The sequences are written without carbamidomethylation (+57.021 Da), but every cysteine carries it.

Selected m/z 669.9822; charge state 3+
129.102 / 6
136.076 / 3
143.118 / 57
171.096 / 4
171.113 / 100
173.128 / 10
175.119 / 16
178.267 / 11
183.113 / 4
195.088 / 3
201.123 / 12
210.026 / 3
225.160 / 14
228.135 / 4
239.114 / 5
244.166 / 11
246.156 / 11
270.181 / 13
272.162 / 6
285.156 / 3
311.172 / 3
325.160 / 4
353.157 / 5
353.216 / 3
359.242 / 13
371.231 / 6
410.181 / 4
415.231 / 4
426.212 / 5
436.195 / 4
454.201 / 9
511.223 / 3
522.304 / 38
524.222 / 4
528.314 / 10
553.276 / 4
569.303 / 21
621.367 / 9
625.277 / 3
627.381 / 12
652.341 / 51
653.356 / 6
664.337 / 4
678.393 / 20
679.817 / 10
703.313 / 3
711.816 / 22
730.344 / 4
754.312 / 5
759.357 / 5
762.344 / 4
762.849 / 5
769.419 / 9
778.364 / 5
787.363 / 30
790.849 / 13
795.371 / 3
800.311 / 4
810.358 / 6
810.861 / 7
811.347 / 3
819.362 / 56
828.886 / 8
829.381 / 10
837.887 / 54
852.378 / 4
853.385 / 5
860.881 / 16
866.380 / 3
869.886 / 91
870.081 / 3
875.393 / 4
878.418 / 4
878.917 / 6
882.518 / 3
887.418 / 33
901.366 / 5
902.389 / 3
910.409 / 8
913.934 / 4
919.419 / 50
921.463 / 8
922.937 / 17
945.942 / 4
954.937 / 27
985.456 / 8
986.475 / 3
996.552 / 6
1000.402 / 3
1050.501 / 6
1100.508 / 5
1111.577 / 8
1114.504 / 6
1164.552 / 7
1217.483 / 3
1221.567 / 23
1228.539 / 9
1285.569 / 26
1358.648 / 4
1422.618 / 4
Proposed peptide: VAVTGGTHGNEM(+15.99)CGVYLAR (0.99)
Elemental formula: C83H134N26O28S2; Calculated monoisotopic mass: 2006.9302 Da; Mass error: -2.7 ppm; Taxon: Mus musculus; Observed mass: 2006.925 Da; Order not fixed by the main ion series: M12-C13
Peak assignments: 136.076 [imm Y], 143.118 [a(2)], 171.113 [b(2)], 173.128 [int(VT-CO)], 175.119 [y(1)], 183.113 [int(VT-H2O)], 195.088 [int(HG)], 201.123 [int(VT)], 239.114 [int(TH)], 246.156 [y(2)], 270.181 [b(3)], 272.162 [int(AVT)], 353.157 [int(GGTH)], 353.216 [b(4)-H2O], 359.242 [y(3)], 371.231 [b(4)], 410.181 [int(THGN)], 522.304 [y(4)], 621.367 [y(5)], 678.393 [y(6)], 679.817 [y(12)-CH4SO 2+], 711.816 [y(12) 2+], 730.344 [y(13)-CH4SO 2+], 762.344 [y(13) 2+], 762.849 [y(13) 2+ 13C], 787.363 [y(15)-CH4SO 2+], 790.849 [y(14) 2+], 810.358 [y(15)-H2O 2+], 810.861 [y(15)-H2O 2+ 13C], 819.362 [y(15) 2+], 837.887 [y(16)-CH4SO 2+], 860.881 [y(16)-H2O 2+], 869.886 [y(16) 2+], 887.418 [y(17)-CH4SO 2+], 910.409 [y(17)-H2O 2+], 919.419 [y(17) 2+], 921.463 [y(8)-CH4SO], 922.937 [y(18)-CH4SO 2+], 945.942 [y(18)-H2O 2+], 954.937 [y(18) 2+], 985.456 [y(8)], 1050.501 [y(9)-CH4SO], 1114.504 [y(9)], 1164.552 [y(10)-CH4SO], 1221.567 [y(11)-CH4SO], 1228.539 [y(10)], 1285.569 [y(11)], 1422.618 [y(12)]
Likely co-fragmented peptide: GAVDGGLSIPHSTK, 2+, precursor 669.85. Ions: 228.135 [b(3)], 569.303 [y(5)], 769.419 [y(7)], 996.552 [y(10)], 1111.577 [y(11)]

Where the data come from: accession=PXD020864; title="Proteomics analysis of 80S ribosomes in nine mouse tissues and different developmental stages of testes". The origin of the sample is Mus musculus. Conditions of this sample: material: kidney; time: adult; extract: 80S ribosome (monosome) proteins. Digested with trypsin. Mass spectrometer Orbitrap Fusion Lumos, fragmentation HCD.